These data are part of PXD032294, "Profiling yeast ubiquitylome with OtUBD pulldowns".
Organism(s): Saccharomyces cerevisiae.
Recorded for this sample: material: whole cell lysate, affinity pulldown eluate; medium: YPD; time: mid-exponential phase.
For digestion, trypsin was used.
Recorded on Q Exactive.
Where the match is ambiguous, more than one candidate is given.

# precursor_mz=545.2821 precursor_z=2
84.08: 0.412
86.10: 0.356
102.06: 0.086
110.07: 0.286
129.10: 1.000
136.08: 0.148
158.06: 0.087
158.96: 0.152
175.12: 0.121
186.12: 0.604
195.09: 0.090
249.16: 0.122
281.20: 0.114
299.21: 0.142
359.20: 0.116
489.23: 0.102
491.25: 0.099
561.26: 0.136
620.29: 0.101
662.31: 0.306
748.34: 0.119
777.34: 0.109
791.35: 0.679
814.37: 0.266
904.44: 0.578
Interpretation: GKIETSDSPR, probability 0.99
Molecular formula: C44H76N14O18; Calculated monoisotopic mass: 1088.5462 Da; Mass error: +3.2 ppm; Share of listed intensity explained: 58%; Source protein: Protein BNI4 (BNI4, P53858); Taxon: Saccharomyces cerevisiae; Neutral mass: 1088.550 Da; Stretches of unproven order: G1-K2, S6-D7, S8-P9
Annotation: K-NH3 immonium 84.08, L/I immonium 86.10, E immonium 102.06, y1 175.12, b2 186.12, b3-H2O 281.20, b3 299.21, y3 359.20, y5 561.26, y6 662.31, y7 791.35, y8 904.44